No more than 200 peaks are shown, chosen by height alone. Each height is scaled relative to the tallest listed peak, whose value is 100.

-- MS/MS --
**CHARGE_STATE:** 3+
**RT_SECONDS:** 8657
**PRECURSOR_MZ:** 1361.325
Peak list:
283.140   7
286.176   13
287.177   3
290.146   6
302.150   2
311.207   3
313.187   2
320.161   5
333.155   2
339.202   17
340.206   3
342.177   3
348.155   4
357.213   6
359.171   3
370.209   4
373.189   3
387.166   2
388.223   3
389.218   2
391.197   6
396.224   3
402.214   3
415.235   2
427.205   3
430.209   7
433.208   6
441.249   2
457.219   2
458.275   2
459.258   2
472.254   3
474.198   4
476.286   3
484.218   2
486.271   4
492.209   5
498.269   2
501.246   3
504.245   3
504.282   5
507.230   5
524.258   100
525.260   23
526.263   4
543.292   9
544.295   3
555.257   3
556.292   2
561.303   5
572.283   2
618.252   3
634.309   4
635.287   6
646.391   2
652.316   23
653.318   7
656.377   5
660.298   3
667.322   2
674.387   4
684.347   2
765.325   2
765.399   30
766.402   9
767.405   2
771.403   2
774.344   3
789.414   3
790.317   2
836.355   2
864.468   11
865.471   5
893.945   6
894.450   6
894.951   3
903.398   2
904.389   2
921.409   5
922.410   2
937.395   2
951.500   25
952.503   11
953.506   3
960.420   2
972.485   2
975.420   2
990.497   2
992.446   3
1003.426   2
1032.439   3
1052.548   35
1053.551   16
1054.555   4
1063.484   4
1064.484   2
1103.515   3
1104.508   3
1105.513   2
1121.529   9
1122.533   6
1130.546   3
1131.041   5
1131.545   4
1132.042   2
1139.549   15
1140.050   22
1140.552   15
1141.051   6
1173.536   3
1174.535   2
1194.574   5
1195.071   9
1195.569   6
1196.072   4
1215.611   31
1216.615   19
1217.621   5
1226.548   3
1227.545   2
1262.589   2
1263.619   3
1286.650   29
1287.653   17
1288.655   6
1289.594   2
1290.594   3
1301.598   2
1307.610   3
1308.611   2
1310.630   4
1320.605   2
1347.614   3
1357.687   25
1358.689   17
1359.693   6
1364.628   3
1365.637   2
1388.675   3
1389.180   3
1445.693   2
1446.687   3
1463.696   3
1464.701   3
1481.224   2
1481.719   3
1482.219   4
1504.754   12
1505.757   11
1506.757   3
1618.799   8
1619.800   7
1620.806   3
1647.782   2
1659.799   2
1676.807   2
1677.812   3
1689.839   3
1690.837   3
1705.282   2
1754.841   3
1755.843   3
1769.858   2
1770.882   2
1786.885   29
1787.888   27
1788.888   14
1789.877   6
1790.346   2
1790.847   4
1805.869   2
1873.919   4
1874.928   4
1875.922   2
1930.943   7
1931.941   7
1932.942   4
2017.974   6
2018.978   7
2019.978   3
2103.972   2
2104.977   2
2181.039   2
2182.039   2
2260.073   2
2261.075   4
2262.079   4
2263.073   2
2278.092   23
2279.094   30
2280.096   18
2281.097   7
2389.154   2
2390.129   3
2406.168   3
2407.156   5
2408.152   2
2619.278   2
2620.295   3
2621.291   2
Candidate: ALTAFGLDSNMWGVNVQPYSGSPANFAAYTSVLQPHDR
Conf.: very strong, 99%
Mods: none; Cleavages seen: 32 of 37; Protein: glycine hydroxymethyltransferase (LOC127377667, A0A8C4H5R4); Protein's organism: Dicentrarchus labrax; Observed mass: 4080.953 Da; Stretches of unproven order: A1-T3, S9-N10, N15-V16, D37-R38
Fragment annotation: [(524.258, "y4"), (1052.548, "y9"), (1215.611, "y10"), (765.399, "y6"), (2279.094, "y21 iso1"), (1286.650, "y11"), (1786.885, "y16"), (1787.888, "y16 iso1"), (951.500, "y8"), (1357.687, "y12"), (652.316, "y5"), (525.260, "y4 iso1"), (2278.092, "y21"), (1140.050, "y21^2 iso1"), (1216.615, "y10 iso1"), (2280.096, "y21 iso2"), (339.202, "b4-H2O"), (1358.689, "y12 iso1"), (1287.653, "y11 iso1"), (1053.551, "y9 iso1"), (1139.549, "y21^2"), (1140.552, "y21^2 iso2"), (1788.888, "y16 iso2"), (286.176, "b3"), (1504.754, "y13"), (1505.757, "y13 iso1"), (952.503, "y8 iso1"), (864.468, "y7"), (543.292, "b6-H2O"), (766.402, "y6 iso1"), (1121.529, "b11"), (1195.071, "y22-NH3^2"), (1618.799, "y14"), (1930.943, "y18"), (283.140, "int. PAN"), (1931.941, "y18 iso1"), (2281.097, "y21 iso3"), (1619.800, "y14 iso1"), (2018.978, "y19 iso1"), (653.318, "y5 iso1"), (430.209, "int. PANF"), (1288.655, "y11 iso2"), (2017.974, "y19"), (433.208, "int. FGLD"), (1195.569, "y22-NH3^2 iso1"), (893.945, "y16^2"), (290.146, "y2"), (1359.693, "y12 iso2"), (1122.533, "b11 iso1"), (1141.051, "y21^2 iso3"), (894.450, "y16^2 iso1"), (1789.877, "y16 iso3"), (357.213, "b4"), (635.287, "y5-NH3"), (1217.621, "y10 iso2"), (561.303, "b6"), (1131.041, "y21-NH3^2"), (320.161, "int. TAF"), (1194.574, "y22-H2O^2"), (492.209, "int. PYSGS"), (504.282, "b5"), (865.471, "y7 iso1"), (507.230, "y4-NH3"), (656.377, "b7-H2O"), (370.209, "int. GVNV"), (1873.919, "y17"), (1932.942, "y18 iso2"), (634.309, "y5-H2O"), (1054.555, "y9 iso2"), (526.263, "y4 iso2"), (2261.075, "y21-NH3"), (348.155, "int. PYS"), (1196.072, "y22-NH3^2 iso2"), (674.387, "b7"), (1131.545, "y21-NH3^2 iso1"), (1482.219, "y27^2 iso2"), (486.271, "b5-H2O"), (1874.928, "y17 iso1"), (2262.079, "y21-NH3 iso1"), (1506.757, "y13 iso2"), (1290.594, "b12-H2O iso1"), (2019.978, "y19 iso2"), (340.206, "b4-H2O iso1"), (501.246, "int. PANFA"), (1620.806, "y14 iso2"), (476.286, "a5"), (427.205, "y3"), (894.951, "y16^2 iso2"), (1481.719, "y27^2 iso1"), (544.295, "b6-H2O iso1"), (1677.812, "b16 iso1"), (1446.687, "b14-H2O iso1"), (789.414, "b8"), (1103.515, "b11-H2O"), (1104.508, "b11-H2O iso1"), (1364.628, "b13"), (1463.696, "b14"), (287.177, "b3 iso1"), (1689.839, "y15"), (342.177, "int. NVQ"), (1307.610, "b12"), (2620.295, "y24 iso1"), (1464.701, "b14 iso1"), (1347.614, "b13-NH3"), (1130.546, "y21-H2O^2"), (953.506, "y8 iso2"), (1690.837, "y15 iso1"), (1445.693, "b14-H2O"), (2260.073, "y21-H2O"), (2619.278, "y24"), (1132.042, "y21-NH3^2 iso2"), (2181.039, "y20"), (1676.807, "b16"), (572.283, "int. PANFAA"), (1289.594, "b12-H2O"), (990.497, "b10"), (767.405, "y6 iso2"), (1365.637, "b13 iso1"), (2621.291, "y24 iso2"), (389.218, "int. AFGL"), (302.150, "int. TAF-H2O"), (1481.224, "y27^2"), (313.187, "int. VNV"), (771.403, "b8-H2O"), (1105.513, "b11-H2O iso2"), (333.155, "int. ANF"), (2263.073, "y21-NH3 iso2"), (1308.611, "b12 iso1"), (457.219, "int. WGVN"), (1875.922, "y17 iso2"), (1769.858, "y16-NH3"), (646.391, "a7"), (2182.039, "y20 iso1"), (972.485, "b10-H2O")]

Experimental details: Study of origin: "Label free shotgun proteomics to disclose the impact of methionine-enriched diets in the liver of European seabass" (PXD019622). Sample origin: Dicentrarchus labrax. Sample conditions: material: liver; time: 85 days of feeding. The peptides come from proteins digested with trypsin. Analysis was carried out on Q Exactive.